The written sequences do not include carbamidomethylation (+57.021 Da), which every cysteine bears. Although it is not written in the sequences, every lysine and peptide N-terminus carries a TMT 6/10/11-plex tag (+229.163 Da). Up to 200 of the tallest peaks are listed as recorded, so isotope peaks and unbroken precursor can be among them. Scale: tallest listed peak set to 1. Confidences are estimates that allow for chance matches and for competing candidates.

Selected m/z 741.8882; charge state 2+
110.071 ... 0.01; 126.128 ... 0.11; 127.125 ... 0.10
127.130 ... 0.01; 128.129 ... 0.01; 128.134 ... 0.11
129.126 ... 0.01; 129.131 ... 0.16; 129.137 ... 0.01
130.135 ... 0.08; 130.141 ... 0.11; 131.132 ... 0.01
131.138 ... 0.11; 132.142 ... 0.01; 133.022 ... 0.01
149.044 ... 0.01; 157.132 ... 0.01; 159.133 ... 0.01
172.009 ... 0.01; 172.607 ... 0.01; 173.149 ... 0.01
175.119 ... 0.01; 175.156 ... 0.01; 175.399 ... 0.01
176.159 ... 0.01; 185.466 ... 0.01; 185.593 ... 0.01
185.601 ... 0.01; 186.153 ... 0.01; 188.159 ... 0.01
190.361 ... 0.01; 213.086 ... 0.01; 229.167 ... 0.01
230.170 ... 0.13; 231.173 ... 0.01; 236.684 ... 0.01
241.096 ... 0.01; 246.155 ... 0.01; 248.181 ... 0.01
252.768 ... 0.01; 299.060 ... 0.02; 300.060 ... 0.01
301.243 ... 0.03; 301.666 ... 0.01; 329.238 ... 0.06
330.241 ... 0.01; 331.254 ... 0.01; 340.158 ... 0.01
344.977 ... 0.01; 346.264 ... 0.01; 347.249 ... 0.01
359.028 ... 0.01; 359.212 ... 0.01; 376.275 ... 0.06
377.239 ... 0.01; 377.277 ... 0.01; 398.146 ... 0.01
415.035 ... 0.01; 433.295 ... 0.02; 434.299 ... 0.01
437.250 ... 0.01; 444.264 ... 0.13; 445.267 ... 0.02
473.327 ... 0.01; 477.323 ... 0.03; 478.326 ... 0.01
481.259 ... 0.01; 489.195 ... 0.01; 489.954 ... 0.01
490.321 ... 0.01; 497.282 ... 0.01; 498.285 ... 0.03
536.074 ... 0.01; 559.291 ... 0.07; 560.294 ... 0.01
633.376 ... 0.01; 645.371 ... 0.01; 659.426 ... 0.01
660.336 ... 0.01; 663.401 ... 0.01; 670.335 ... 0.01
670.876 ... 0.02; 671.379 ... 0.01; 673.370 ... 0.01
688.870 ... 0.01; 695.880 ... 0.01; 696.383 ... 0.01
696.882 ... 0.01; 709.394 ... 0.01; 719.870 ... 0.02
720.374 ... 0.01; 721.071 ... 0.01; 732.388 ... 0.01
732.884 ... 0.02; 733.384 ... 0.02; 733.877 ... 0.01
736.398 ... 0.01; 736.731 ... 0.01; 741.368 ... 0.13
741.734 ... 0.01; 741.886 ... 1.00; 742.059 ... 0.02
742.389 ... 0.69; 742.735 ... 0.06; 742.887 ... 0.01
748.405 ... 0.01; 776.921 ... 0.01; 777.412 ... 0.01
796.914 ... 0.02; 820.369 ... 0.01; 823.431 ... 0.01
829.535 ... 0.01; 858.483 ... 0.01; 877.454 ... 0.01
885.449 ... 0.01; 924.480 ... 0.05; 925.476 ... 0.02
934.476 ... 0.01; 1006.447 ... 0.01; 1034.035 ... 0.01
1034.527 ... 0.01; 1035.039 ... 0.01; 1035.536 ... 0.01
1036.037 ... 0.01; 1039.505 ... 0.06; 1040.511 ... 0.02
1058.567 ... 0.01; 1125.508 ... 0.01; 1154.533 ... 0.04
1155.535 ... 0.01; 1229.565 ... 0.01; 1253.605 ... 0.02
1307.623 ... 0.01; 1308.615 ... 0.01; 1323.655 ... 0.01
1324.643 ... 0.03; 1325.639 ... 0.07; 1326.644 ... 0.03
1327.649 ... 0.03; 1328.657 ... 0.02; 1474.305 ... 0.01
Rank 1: VN(deam)DTCWTK, probability 99%
PTMs: deamidation on N2
Formula: C59[13C]8H105N13[15N]2O20S
Calculated monoisotopic mass: 1481.7590 Da
Error: +1.9 ppm
Bond coverage: 7 of 7
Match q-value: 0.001
Order not fixed by the main ion series: none
Fragment matches:
y1 +K	376.275
y2 +T	477.323
y3 +W	663.401
y4 +C	823.431
y5 +T	924.480
y6 +D	1039.505
y7 +N(deam)	1154.533
b1 +V	329.238
b2 +N(deam)	444.264
b3 +D	559.291
b4 +T	660.336
b5 +C	820.369
b6 +W	1006.447
a1	301.243
precursor-H2O++	732.884
precursor++	741.886
intact tag	230.170
reporter	126.128
reporter	127.125
reporter	127.130
reporter	128.129
reporter	128.134
reporter	129.126
reporter	129.131
reporter	129.137
reporter	130.135
reporter	130.141
reporter	131.132
reporter	131.138
reporter 13C	132.142
intact tag 13C	231.173
b1 13C	330.241
y1 13C	377.277
b2 13C	445.267
y2 13C	478.326
b3 13C	560.294
precursor-H2O++ 13C	733.384
precursor++ 13C	742.389
precursor++ 13C2	742.887
y5 13C	925.476
y6 13C	1040.511
y7 13C	1155.535

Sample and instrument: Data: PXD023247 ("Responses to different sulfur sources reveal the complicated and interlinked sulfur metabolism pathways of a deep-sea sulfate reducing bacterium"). Taxon: Oceanidesulfovibrio marinus. Sample details: run type: fraction series; strain: CS1; material: cells. enzyme=trypsin. MS/MS on Q Exactive Plus, fragmentation by HCD.